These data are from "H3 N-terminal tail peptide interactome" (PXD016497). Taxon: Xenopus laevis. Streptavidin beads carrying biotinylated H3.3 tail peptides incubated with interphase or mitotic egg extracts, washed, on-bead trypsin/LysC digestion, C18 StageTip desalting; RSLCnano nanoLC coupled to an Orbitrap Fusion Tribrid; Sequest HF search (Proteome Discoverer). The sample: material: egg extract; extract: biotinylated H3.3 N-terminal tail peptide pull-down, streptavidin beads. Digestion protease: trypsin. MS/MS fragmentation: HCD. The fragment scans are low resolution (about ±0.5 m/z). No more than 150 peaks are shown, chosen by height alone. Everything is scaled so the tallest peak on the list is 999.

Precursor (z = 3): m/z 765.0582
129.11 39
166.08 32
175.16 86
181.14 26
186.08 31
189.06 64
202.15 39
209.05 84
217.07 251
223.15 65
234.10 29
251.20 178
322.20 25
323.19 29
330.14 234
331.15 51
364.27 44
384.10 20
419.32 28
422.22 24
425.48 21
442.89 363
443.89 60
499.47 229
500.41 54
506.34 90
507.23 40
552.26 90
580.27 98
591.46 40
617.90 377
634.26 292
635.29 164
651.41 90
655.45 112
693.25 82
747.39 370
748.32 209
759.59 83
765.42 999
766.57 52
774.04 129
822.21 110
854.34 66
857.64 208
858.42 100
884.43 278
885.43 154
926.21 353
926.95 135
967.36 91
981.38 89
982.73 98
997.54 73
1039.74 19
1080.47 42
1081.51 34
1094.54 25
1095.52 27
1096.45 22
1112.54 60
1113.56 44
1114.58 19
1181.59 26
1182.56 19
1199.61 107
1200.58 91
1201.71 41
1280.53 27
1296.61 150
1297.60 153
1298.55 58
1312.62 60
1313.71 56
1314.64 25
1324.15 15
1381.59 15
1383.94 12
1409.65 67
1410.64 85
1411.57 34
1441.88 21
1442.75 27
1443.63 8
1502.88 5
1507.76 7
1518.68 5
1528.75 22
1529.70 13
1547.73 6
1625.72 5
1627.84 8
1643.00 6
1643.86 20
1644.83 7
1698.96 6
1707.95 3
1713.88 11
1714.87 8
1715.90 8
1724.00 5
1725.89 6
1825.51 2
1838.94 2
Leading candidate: SEILHANSELSDIHIQSMLR [99%]
Modified residues: none
Monoisotopic mass: 2292.1532 Da
Mass error: -0.2 ppm
Intensity explained: 61%
Cleavages seen: 16 of 19
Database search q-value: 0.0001
From protein: acetyl-CoA carboxylase (LOC108715603, A0A1L8HZX3)
Position in protein: 2309-2328
Peak annotations: 175.16 is y1, 189.06 is a2, 217.07 is b2, 330.14 is b3, 419.32 is y3, 442.89 is y7 2+, 499.47 is y8 2+, 506.34 is y4, 507.23 is y4 iso1, 552.26 is a5, 580.27 is b5, 617.90 is y16 3+, 634.26 is y5, 651.41 is b6, 655.45 is y17 3+, 693.25 is y18 3+, 747.39 is y6, 774.04 is b14 2+, 822.21 is y14 2+, 857.64 is y15 2+, 884.43 is y7, 885.43 is y7 iso1, 926.21 is y16 2+, 981.38 is b9, 982.73 is y17 2+, 997.54 is y8, 1095.52 is y9-NH3, 1096.45 is y9-NH3 iso1, 1112.54 is y9, 1113.56 is y9 iso1, 1181.59 is b11, 1182.56 is b11 iso1, 1199.61 is y10, 1200.58 is y10 iso1, 1296.61 is b12, 1297.60 is b12 iso1, 1312.62 is y11, 1313.71 is y11 iso1, 1409.65 is b13, 1441.88 is y12, 1713.88 is y15, 1714.87 is y15 iso1